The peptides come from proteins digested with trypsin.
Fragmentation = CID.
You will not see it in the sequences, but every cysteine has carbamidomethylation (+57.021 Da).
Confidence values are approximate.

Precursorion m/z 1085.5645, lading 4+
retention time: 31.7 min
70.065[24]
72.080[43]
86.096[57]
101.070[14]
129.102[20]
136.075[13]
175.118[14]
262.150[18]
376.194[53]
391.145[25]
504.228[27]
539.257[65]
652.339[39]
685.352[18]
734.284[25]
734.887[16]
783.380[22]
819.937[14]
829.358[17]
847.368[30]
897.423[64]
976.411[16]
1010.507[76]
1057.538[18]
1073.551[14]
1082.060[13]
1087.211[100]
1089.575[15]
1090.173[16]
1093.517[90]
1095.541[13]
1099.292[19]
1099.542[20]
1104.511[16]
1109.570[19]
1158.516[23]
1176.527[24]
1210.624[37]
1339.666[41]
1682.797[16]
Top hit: MERQELTNWEIAQTVLVALHSSSPTQEVMEEATLIVKK [tentative]
Observed mass: 4338.229 Da
Ions assigned: y19++ (1057.538), y1-H2O (129.102), immonium P (70.065), immonium V (72.080), immonium L/I (86.096), immonium Q (101.070)